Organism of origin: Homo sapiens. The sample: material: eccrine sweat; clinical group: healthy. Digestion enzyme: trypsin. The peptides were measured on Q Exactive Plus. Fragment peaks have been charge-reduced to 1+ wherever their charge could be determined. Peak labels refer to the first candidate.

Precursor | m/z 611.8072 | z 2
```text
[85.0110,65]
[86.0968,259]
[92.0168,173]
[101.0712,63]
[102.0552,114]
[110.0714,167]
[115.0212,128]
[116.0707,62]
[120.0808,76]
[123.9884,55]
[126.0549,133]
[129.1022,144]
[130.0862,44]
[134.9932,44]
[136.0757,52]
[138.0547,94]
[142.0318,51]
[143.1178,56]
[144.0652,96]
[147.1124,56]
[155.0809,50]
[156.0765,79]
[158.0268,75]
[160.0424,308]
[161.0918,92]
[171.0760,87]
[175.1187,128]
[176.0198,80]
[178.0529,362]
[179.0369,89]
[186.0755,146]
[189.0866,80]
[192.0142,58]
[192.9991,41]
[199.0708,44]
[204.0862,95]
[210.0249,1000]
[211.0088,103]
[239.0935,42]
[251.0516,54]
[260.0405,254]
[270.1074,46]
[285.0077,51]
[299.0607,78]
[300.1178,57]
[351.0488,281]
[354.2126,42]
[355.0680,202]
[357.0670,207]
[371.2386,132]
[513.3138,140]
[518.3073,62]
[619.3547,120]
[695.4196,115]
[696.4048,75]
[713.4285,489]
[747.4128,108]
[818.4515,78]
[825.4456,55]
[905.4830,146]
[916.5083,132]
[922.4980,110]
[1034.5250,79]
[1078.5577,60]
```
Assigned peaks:
  175.1187 y1 +R
  371.2386 y3 +PV
  518.3073 y4 +F
  619.3547 y5 +T
  747.4128 y6 +Q
  818.4515 y7 +A
  905.4830 y8 +S
  1034.5250 y9 +E
  189.0866 b2 +TS
  354.2126 y3-NH3
  171.0760 b2-H2O
  300.1178 b3-H2O
  161.0918 a2
  101.0712 Q immonium
  102.0552 E immonium
  120.0808 F immonium
Matches:
* TSESAQTFPVR | high
Precursor error: +0.7 ppm; From protein: Thrombospondin type-1 domain-containing protein 4 (THSD4, Q6ZMP0); Residues: 582-592; Measured neutral mass: 1221.600 Da; Peptide ends: one end was not made by the enzyme